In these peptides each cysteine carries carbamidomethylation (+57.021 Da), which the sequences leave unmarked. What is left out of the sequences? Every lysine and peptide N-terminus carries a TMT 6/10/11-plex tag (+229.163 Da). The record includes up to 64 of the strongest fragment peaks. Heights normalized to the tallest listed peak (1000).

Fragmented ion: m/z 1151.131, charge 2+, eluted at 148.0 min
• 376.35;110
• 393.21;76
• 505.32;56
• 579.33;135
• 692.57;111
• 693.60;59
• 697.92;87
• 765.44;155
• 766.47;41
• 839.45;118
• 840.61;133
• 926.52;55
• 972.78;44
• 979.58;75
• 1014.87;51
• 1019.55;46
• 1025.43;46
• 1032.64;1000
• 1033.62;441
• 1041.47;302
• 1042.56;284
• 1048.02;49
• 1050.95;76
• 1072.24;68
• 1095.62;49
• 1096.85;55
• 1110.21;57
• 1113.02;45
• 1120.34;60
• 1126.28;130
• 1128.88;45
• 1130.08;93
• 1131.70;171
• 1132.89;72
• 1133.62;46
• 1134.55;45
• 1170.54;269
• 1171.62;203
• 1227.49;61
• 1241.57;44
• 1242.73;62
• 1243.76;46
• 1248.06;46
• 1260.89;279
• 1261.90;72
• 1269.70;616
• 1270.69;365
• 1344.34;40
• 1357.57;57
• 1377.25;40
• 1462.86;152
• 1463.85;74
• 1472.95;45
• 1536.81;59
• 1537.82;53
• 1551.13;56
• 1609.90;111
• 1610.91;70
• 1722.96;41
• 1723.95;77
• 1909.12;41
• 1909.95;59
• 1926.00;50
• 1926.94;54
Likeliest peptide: YWLFSDEVPGLFIEK [high]
Mods: only the fixed ones; Formula: C107[13C]8H167N19[15N]2O28; Cleavages seen: 11 of 14; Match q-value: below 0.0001; Species: Homo sapiens; Observed mass: 2300.247 Da
Marked peaks:
• 376.35;110 <y1>
• 393.21;76 <b1>
• 505.32;56 <y2>
• 579.33;135 <b2>
• 692.57;111 <b3>
• 693.60;59 <b3 iso1>
• 697.92;87 <n/a>
• 765.44;155 <y4>
• 766.47;41 <y4 iso1>
• 839.45;118 <b4>
• 840.61;133 <n/a>
• 926.52;55 <b5>
• 972.78;44 <n/a>
• 979.58;75 <n/a>
• 1014.87;51 <n/a>
• 1019.55;46 <n/a>
• 1025.43;46 <n/a>
• 1032.64;1000 <y7>
• 1033.62;441 <y7 iso1>
• 1041.47;302 <b6>
• 1042.56;284 <n/a>
• 1048.02;49 <n/a>
• 1050.95;76 <n/a>
• 1072.24;68 <n/a>
• 1095.62;49 <n/a>
• 1096.85;55 <n/a>
• 1110.21;57 <n/a>
• 1113.02;45 <n/a>
• 1120.34;60 <n/a>
• 1126.28;130 <n/a>
• 1128.88;45 <n/a>
• 1130.08;93 <n/a>
• 1131.70;171 <y8>
• 1132.89;72 <y8 iso1>
• 1133.62;46 <n/a>
• 1134.55;45 <n/a>
• 1170.54;269 <b7>
• 1171.62;203 <b7 iso1>
• 1227.49;61 <n/a>
• 1241.57;44 <a8>
• 1242.73;62 <y9-H2O>
• 1243.76;46 <n/a>
• 1248.06;46 <n/a>
• 1260.89;279 <y9>
• 1261.90;72 <y9 iso1>
• 1269.70;616 <b8>
• 1270.69;365 <b8 iso1>
• 1344.34;40 <n/a>
• 1357.57;57 <n/a>
• 1377.25;40 <n/a>
• 1462.86;152 <y11>
• 1463.85;74 <y11 iso1>
• 1472.95;45 <n/a>
• 1536.81;59 <b11>
• 1537.82;53 <b11 iso1>
• 1551.13;56 <n/a>
• 1609.90;111 <y12>
• 1610.91;70 <y12 iso1>
• 1722.96;41 <y13>
• 1723.95;77 <n/a>
• 1909.12;41 <y14>
• 1909.95;59 <y14 iso1>
• 1926.00;50 <b14>
• 1926.94;54 <b14 iso1>

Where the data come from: Organism: Homo sapiens. The digest was prepared with trypsin. Fragmentation was carried out by CID, with Orbitrap Fusion as the instrument. Fragments were measured at unit resolution, so match them within 0.5 m/z.